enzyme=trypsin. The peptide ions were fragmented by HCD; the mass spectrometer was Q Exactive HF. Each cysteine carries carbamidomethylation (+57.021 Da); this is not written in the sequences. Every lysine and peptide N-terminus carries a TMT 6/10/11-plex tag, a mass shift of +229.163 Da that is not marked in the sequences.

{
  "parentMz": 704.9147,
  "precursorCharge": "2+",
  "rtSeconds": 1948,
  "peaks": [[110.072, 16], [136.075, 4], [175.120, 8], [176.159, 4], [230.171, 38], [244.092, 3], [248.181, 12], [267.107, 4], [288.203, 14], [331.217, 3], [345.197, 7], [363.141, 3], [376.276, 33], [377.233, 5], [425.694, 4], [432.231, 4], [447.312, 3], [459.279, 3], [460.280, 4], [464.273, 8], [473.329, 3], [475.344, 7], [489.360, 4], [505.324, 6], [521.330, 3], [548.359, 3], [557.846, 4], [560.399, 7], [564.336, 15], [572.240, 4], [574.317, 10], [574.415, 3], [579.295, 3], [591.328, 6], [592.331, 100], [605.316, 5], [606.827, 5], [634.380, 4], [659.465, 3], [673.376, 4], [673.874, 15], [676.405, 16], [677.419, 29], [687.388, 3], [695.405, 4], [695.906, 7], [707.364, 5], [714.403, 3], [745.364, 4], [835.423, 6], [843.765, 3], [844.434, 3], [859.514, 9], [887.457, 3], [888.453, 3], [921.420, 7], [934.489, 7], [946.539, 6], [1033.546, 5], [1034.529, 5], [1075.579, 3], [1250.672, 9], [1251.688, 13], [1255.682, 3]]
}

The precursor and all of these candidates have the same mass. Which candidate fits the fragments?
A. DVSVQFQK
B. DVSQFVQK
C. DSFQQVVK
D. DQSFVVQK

C, sequence DSFQQVVK. Matched b and y ions per candidate: 3 for A, 3 for B, 10 for C and 4 for D.

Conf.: 99%
Peak labels: 376.276 y1 +K, 475.344 y2 +V, 574.415 y3 +V, 345.197 b1 +D, 432.231 b2 +S, 579.295 b3 +F, 707.364 b4 +Q, 835.423 b5 +Q, 934.489 b6 +V, 1033.546 b7 +V, 695.906 p-18^2, 230.171 whole tag